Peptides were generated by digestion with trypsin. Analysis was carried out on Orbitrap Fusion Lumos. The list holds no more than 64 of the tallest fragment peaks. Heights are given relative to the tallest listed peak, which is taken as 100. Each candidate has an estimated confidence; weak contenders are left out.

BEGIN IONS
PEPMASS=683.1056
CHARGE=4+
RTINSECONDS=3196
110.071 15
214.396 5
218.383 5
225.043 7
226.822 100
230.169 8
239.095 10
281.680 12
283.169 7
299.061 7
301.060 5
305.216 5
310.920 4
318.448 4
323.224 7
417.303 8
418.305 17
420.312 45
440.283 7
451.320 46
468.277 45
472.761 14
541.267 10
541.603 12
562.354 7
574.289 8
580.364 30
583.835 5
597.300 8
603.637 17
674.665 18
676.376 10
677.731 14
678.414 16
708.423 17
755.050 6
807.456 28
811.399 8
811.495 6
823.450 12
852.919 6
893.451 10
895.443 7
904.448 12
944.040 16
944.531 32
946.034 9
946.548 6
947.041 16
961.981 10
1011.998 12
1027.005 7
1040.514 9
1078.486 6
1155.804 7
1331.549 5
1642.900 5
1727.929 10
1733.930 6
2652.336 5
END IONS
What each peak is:
451.320	y1
580.364	y2
708.423	y4
823.450	y5
893.451	y13++
961.981	y14++
468.277	b1
678.414	b3
807.456	b4
472.761	b5++
811.399	b10++
541.267	b10+++
574.289	b11+++
904.448	b12++
674.665	b14+++
562.354	y2-H2O
281.680	y2-H2O++
895.443	b12-H2O++
440.283	a1
110.071	imm H
305.216	tag ion
541.603	b10+++ isotope
ID: (tmtpro)-YPIEHYENRDVSVDGAEK(tmtpro)
Assignment confidence: 99%
Modifications: a TMTpro tag on the N-terminus and a TMTpro tag on K18
Monoisotopic mass: 2728.3954 Da
Backbone bonds with an ion: 11 of 17
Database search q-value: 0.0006
Order not fixed by the main ion series: P2-I3, Y6-D10, G15-A16